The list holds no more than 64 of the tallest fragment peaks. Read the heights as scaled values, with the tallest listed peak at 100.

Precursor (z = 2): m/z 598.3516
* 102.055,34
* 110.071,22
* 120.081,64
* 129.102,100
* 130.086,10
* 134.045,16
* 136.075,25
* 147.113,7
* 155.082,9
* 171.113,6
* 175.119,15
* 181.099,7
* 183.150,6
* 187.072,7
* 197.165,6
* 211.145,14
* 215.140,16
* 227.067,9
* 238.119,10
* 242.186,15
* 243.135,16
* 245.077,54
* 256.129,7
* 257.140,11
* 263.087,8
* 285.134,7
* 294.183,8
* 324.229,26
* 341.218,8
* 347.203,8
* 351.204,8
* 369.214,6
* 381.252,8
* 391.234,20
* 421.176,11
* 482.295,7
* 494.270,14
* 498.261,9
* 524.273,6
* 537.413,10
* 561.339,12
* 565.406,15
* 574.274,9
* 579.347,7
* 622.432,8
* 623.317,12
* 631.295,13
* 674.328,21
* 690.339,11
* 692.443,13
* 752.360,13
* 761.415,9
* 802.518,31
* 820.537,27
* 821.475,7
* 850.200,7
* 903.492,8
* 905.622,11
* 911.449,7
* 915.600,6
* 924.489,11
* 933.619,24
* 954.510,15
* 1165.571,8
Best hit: KIPLLGPTLED
Reliability: 0.99
Chemical formula: C55H94N12O17 | Calculated monoisotopic mass: 1194.6860 Da | Cleavages seen: 6 of 10 | From protein: Cytochrome b-c1 complex subunit 10, mitochondrial (QCR10, P37299) | Location: 58-68 | Protein's organism: Saccharomyces cerevisiae | Neutral mass: 1194.689 Da | Residues the ladder does not order: K1-I2, P3-L5, P7-T8
Fragment annotation:
102.055: imm E
134.045: y(1)
238.119: int GPT-H2O
242.186: b(2)
245.077: y(2)-H2O
256.129: int GPT
263.087: y(2)
324.229: int IPL
369.214: int LGPT
381.252: int PLLG
537.413: a(5)
565.406: b(5)
574.274: y(5)
622.432: b(6)
631.295: y(6)
802.518: b(8)-H2O
820.537: b(8)
905.622: a(9)
915.600: b(9)-H2O
933.619: b(9)
954.510: y(9)

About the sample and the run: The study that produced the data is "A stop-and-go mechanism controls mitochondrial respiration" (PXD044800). Origin (species): Saccharomyces cerevisiae. The study asks how assembly of respiratory complex IV and ATP synthase (complex V) is coordinated in yeast mitochondria, identifying the protein Mra1 as a brake on complex IV assembly. Mitochondria from wild-type and knockout yeast were analysed by complexome profiling (blue-native gel slices) and by differential label-free proteomics of triplicate mitochondrial preparations. Sample details: material: mitochondria. Protease for the digest: trypsin. Run on Orbitrap Exploris 480.